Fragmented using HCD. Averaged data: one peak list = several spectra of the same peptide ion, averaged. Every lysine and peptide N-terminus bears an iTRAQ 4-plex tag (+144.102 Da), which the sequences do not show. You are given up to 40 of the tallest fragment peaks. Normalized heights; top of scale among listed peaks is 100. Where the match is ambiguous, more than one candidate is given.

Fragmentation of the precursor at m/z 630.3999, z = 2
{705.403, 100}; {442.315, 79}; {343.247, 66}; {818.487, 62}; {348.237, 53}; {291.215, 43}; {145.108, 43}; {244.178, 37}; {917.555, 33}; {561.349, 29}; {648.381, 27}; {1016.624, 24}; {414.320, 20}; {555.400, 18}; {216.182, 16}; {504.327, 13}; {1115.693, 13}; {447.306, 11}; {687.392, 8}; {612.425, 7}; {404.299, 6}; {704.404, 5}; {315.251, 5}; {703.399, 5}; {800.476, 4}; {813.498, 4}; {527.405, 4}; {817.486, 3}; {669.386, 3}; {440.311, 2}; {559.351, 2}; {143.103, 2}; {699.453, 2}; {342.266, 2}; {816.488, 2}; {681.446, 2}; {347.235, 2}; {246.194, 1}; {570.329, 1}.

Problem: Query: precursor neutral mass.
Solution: 1258.785 Da, where the mass equals 2 times (m/z − 1.00728).

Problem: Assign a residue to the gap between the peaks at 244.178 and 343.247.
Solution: Gap 99.069: valine (V), residue mass 99.068.

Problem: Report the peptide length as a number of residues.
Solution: 11 residues.

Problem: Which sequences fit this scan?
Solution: VVVLGSGGVGK
Estimated confidence: high, 99%

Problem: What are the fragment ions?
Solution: whole tag at 145.108 | a1+ at 216.182 | b1+ at 244.178 | y1+ at 291.215 | a2+ at 315.251 | b2+ at 343.247 | y2+ at 348.237 | a3+ at 414.320 | b3+ at 442.315 | y3+ at 447.306 | y4+ at 504.327 | a4+ at 527.405 | b4+ at 555.400 | y5+ at 561.349 | b5+ at 612.425 | y6+ at 648.381 | b6-H2O+ at 681.446 | y7-H2O+ at 687.392 | b6+ at 699.453 | y7+ at 705.403 | y8-H2O+ at 800.476 | b8+ at 813.498 | y8+ at 818.487 | y9+ at 917.555 | y10+ at 1016.624

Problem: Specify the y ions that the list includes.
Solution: y1, y2, y3, y4, y5, y6, y7, y8, y9 and y10.

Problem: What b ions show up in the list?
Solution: b1, b2, b3, b4, b5, b6 and b8.

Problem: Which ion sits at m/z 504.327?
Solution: Peak m/z 504.327 -> y4+: the last 4 residues (GVGK), charge 1+.